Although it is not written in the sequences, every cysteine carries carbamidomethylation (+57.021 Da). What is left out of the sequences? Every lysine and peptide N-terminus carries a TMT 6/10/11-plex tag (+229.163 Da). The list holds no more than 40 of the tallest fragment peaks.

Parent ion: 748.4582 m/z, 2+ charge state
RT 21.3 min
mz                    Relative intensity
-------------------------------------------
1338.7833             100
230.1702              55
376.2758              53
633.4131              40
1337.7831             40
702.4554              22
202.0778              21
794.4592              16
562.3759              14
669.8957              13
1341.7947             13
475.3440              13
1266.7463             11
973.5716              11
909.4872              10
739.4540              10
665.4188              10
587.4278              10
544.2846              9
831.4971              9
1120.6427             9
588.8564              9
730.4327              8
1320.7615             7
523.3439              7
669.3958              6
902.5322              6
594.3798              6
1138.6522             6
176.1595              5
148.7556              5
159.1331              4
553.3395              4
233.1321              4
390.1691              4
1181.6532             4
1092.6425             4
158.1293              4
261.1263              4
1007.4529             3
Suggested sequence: KDEAAFK 99%
Mods: only the fixed ones
Cleavages seen: 6 of 6
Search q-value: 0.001
Peak assignments:
- 230.1702: tag ion
- 376.2758: y1
- 523.3439: y2
- 587.4278: b1
- 594.3798: y3
- 665.4188: y4
- 702.4554: b2
- 739.4540: precursor-H2O^2
- 794.4592: y5
- 831.4971: b3
- 902.5322: b4
- 909.4872: y6
- 973.5716: b5
- 1092.6425: a6
- 1120.6427: b6

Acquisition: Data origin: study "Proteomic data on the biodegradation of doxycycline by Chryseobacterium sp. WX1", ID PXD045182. This sample is of Chryseobacterium sp. P567 origin. Enzyme: trypsin. Fragmentation: HCD; instrument: Orbitrap Exploris 480.